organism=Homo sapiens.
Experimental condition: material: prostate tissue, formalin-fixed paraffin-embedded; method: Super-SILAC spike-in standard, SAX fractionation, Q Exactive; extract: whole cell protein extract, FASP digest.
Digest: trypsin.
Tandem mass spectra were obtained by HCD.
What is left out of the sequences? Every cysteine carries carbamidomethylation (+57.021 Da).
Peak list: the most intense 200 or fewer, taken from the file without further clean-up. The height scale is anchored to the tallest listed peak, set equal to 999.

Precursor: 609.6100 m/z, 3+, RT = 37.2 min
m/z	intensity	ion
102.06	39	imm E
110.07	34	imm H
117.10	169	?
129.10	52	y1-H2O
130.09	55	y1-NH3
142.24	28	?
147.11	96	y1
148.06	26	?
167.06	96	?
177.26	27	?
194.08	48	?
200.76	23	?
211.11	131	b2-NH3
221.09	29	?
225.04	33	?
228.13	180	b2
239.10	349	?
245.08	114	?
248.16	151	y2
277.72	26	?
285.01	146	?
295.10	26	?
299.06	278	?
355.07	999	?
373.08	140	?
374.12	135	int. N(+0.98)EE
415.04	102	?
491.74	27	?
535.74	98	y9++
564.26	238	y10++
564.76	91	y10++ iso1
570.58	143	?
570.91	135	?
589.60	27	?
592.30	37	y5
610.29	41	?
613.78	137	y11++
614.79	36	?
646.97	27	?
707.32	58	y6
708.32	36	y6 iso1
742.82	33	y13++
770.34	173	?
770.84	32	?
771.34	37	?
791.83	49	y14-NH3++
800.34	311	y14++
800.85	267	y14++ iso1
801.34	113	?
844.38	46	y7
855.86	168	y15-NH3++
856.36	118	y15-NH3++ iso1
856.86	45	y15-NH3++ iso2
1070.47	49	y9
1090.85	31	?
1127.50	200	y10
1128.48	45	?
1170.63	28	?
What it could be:
#1 VQN(+0.98)EEVGPEHDSQETK: 0.80
#2 VQNEEVGPEHDSQETK isolated at M+1: 0.15
The extra dalton could be deamidation or an isotope peak.
Source protein: CapZ-interacting protein (RCSD1, Q6JBY9)
Taxon: Homo sapiens
Observed mass: 1825.808 Da